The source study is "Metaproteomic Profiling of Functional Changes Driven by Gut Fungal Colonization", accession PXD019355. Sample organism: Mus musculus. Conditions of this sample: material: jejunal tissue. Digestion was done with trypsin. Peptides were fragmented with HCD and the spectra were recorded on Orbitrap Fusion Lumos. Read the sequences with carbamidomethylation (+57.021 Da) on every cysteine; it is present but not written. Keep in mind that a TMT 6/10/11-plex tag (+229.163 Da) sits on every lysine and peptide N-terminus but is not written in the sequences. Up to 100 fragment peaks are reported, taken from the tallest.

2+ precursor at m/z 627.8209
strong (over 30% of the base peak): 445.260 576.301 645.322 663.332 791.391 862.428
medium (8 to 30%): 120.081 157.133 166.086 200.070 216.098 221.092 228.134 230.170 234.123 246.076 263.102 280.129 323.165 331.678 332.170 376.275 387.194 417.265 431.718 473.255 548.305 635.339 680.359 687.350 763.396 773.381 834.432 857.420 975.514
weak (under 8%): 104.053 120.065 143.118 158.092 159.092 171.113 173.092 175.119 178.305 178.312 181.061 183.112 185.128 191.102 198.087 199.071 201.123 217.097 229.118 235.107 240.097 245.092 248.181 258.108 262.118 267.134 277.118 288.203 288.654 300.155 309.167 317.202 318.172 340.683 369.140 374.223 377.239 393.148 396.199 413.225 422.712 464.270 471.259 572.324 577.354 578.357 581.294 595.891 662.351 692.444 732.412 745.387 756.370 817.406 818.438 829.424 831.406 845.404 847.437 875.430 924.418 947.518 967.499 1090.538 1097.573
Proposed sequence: SGAMSQALNF (99%)
Mods: only the fixed ones; Error: -0.4 ppm; Share of listed intensity explained: 62%; Backbone bonds with an ion: 9 of 9; Observed mass: 1253.627 Da; Stretches of unproven order: none
Fragment annotation:
- 791.39: b6
- 445.26: b3
- 576.30: b4
- 862.43: b7
- 663.33: b5
- 645.32: b5-H2O
- 763.40: a6
- 230.17: cleaved tag
- 263.10: y2-NH3
- 834.43: a7
- 773.38: b6-H2O
- 216.10: int(SQ)
- 166.09: y1
- 120.08: immonium F
- 280.13: y2
- 635.34: a5
- 548.31: a4
- 417.27: a3
- 975.51: b8
- 157.13: int(AL-CO)
- 228.13: int(LN)
- 198.09: int(SQ-H2O)
- 374.22: b2
- 317.20: b1
- 185.13: int(AL)
- 845.40: b7-NH3
- 262.12: y2-H2O
- 947.52: a8
- 104.05: immonium M